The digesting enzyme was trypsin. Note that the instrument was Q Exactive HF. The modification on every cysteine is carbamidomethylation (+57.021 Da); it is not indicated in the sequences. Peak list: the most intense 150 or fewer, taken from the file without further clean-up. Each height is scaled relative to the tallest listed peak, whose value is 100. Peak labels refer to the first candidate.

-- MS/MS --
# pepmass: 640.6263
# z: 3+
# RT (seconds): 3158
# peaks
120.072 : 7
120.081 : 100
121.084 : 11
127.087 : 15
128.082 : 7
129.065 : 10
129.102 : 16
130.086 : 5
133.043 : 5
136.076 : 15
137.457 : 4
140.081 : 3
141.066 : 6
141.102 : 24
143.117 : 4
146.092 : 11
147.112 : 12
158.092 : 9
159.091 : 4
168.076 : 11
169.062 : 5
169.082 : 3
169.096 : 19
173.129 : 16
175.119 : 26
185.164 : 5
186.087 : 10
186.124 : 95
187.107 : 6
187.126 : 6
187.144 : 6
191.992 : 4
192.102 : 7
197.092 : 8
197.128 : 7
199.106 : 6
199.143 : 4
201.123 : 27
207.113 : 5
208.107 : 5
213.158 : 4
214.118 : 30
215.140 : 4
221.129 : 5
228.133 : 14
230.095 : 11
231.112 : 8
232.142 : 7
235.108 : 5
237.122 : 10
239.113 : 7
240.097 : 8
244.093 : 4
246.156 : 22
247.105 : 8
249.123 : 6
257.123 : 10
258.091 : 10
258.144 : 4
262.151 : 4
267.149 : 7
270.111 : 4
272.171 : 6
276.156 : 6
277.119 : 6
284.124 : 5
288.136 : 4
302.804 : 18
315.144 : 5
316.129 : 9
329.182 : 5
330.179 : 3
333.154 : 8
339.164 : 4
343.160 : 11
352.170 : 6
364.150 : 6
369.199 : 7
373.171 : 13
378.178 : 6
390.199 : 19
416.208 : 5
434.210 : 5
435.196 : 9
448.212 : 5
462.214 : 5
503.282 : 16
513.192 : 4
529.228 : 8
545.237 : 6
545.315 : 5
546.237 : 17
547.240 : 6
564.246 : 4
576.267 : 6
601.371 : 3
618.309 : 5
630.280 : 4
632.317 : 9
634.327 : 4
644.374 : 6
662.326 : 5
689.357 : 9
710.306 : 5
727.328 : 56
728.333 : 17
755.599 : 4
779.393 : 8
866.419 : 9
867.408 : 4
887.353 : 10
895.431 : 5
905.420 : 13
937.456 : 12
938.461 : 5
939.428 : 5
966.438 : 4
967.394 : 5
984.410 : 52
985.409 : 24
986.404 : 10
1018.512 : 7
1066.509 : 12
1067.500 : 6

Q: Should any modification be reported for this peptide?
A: The answer is no.

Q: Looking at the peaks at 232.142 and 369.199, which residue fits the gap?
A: The interval measures 137.057 and matches histidine (H), residue mass 137.059.

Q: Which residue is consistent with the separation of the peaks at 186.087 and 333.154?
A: Observed difference: 147.067. Matching residue: phenylalanine (F). Residue mass: 147.068.

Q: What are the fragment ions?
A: imm F 120.081, y6 727.328, y8 984.410, y1 175.119, y8 iso1 985.409, y6 iso1 728.333, imm F iso1 121.084, b2-H2O 168.076, b2 186.087, y8 iso2 986.404, y7 887.353, a2 158.092, b3-NH3 316.129, b3 333.154, y4 529.228, y3 369.199, y2 232.142, y3-NH3 352.170, y8-NH3 967.394, imm C(cam) 133.043, b2-NH3 169.062, b3-H2O 315.144, y6-NH3 710.306, internal TVQ 329.182, b6-H2O 662.326, b4-H2O 462.214, b5-NH3 564.246, y5 630.280

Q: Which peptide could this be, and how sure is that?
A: QGFFTVQQPCPTCHGR
Est. probability: 99%

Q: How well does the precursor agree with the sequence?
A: Theory gives m/z 640.6262; the error is then +0.2 ppm.

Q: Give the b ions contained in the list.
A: b2 and b3.